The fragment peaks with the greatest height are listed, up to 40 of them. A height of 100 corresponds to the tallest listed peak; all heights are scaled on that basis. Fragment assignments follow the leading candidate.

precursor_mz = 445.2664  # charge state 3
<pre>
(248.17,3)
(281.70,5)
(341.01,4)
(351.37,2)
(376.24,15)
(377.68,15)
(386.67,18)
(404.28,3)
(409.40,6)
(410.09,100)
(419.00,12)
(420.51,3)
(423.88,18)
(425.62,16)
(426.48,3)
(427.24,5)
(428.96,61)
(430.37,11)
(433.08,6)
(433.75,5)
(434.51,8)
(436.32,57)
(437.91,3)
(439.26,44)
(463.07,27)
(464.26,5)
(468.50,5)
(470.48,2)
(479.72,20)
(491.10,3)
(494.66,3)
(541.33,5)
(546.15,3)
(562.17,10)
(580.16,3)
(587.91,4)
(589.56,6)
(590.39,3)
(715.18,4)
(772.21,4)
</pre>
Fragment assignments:
* 376.24 = y1
* 377.68 = b5-H2O++
* 386.67 = b5++
* 436.32 = b6++
* 439.26 = prec-H2O+++
* 463.07 = y2
* 464.26 = y2 13C
* 479.72 = b7++ or y7-H2O++
* 562.17 = y3
* 772.21 = b5
What it could be:
1. [TMT6plex]-QQQSAVSK[TMT6plex] - 90%
Calculated mass: 1332.7767 Da; Precursor error: +0.5 ppm; Share of listed intensity explained: 40%; Bonds covered: 3 of 7; From protein: Syndetin (Vps50, Q8CI71); Location: 95-102; Species: Mus musculus; Neutral mass: 1332.777 Da; Residues whose order the peaks leave open: Q1-A5

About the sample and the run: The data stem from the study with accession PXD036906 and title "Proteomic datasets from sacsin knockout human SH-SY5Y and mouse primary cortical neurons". The biological source of the sample is Mus musculus. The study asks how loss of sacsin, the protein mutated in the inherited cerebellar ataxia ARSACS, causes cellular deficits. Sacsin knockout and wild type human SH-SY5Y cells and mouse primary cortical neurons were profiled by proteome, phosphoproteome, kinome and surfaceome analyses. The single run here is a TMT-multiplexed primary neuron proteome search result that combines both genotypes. Enzyme used for proteolysis: trypsin. The peptide ions were fragmented by CID. MS2 resolution: low (0.5 m/z tolerance).